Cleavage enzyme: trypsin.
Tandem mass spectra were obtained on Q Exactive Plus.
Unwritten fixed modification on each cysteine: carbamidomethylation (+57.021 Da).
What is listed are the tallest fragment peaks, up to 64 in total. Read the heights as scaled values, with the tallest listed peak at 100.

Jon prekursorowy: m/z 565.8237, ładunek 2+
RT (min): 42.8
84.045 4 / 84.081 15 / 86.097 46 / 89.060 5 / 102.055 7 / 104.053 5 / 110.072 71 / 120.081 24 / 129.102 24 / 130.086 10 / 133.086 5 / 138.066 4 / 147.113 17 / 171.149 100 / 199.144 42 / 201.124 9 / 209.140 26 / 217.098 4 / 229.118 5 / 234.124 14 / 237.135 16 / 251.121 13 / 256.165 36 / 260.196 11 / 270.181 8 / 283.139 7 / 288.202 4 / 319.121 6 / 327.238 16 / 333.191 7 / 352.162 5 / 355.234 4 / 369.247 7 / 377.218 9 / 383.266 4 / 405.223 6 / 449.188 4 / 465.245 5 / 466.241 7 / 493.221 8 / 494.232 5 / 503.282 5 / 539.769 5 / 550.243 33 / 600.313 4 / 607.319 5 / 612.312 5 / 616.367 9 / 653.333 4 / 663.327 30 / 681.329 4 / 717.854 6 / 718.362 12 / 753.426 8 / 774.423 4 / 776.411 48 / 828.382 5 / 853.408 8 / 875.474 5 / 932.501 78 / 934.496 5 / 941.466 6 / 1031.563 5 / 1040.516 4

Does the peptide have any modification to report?
No, none to report.

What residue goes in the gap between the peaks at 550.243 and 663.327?
The residue matching the gap of 113.084 is leucine or isoleucine (L/I), residue mass 113.084.

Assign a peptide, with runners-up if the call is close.
VVGVLLGCWK - very high

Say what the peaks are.
147.113 y1+ | 333.191 y2+ | 493.221 y3+ | 550.243 y4+ | 663.327 y5+ | 776.411 y6+ | 875.474 y7+ | 932.501 y8+ | 1031.563 y9+ | 199.144 b2+ | 256.165 b3+ | 355.234 b4+ | 129.102 y1-H2O+ | 130.086 y1-NH3+ | 171.149 a2+ | 327.238 a4+ | 270.181 internal GVL | 369.247 internal VGVL | 383.266 internal GVLL | 84.081 imm K-NH3 | 86.097 imm L/I
Further peaks fit a co-eluting peptide: HVDLFSEIHLNELK (3+, m/z 565.30): 237.135 b2+ | 260.196 y2+ | 352.162 b3+ | 465.245 b4+ | 503.282 y4+ | 612.312 b5+ | 616.367 y5+ | 753.426 y6+ | 828.382 b7+ | 941.466 b8+